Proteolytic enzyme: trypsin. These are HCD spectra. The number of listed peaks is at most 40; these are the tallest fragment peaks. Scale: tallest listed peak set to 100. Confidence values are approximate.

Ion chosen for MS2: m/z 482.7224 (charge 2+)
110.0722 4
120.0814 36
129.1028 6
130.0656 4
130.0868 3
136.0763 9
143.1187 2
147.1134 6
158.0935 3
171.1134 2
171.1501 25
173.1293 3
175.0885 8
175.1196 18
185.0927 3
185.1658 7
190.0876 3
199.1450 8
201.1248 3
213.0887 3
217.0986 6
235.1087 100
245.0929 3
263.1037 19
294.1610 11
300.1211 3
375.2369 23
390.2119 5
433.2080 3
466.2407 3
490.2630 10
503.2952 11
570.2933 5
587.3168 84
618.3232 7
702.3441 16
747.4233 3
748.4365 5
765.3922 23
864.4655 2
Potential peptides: {"DFDPDSLR": "99%"}
Calculated mass: 963.4298 Da
Error: +0.5 ppm
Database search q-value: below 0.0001
Measured neutral mass: 963.430 Da
Peaks accounted for:
175.12: y1
375.24: y3
490.26: y4
587.32: y5
294.16: y5^2
702.34: y6
263.10: b2
158.09: y1-NH3
570.29: y5-NH3
245.09: b2-H2O
235.11: a2
173.13: int SL-CO
185.09: int DP-CO
201.12: int SL
213.09: int DP
300.12: int PDS
120.08: imm. F